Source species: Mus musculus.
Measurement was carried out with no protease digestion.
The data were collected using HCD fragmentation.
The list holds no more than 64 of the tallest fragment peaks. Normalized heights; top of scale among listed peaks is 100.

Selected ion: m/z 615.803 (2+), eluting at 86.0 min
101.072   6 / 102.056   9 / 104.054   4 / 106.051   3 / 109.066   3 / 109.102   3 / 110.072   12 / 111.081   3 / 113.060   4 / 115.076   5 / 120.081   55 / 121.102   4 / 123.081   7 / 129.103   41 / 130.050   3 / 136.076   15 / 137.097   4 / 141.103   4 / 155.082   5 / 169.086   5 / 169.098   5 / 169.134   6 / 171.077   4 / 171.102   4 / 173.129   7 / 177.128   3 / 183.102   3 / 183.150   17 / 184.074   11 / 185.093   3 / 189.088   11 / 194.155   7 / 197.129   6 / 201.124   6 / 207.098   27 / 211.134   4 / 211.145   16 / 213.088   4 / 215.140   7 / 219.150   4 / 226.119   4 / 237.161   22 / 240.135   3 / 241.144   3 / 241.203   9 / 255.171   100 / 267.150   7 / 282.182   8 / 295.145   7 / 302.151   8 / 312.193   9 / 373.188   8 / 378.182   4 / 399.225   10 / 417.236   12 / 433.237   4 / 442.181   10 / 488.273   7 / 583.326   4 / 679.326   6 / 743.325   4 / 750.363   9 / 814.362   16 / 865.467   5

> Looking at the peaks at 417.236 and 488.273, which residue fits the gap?
A gap of 71.037 fits alanine (A), residue mass 71.037.

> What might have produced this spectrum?
FFM[Oxidation]PGFAPLTS
Confidence in the match: 99%

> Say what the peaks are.
- immonium M, 104.054
- y1, 106.051
- immonium F, 120.081
- y2-H2O, 189.088
- y2, 207.098
- a2, 267.150
- int APL, 282.182
- b2, 295.145
- int PGF, 302.151
- int PLT, 312.193
- int PGFA, 373.188
- b3-CH4SO, 378.182
- y4-H2O, 399.225
- y4, 417.236
- b3, 442.181
- y5, 488.273
- int PGFAPL, 583.326
- b6-CH4SO, 679.326
- b6, 743.325
- b7-CH4SO, 750.363
- b7, 814.362

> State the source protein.
Tubulin beta-4A chain (Tubb4a, Q9D6F9), residues 265 to 275 (other genes whose proteins hold it: 4).

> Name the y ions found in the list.
y1, y2, y4 and y5.

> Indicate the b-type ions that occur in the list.
b2, b3, b6 and b7.

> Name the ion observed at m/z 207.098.
Identity of m/z 207.098: y2 - the last 2 residues (TS), charge 1+.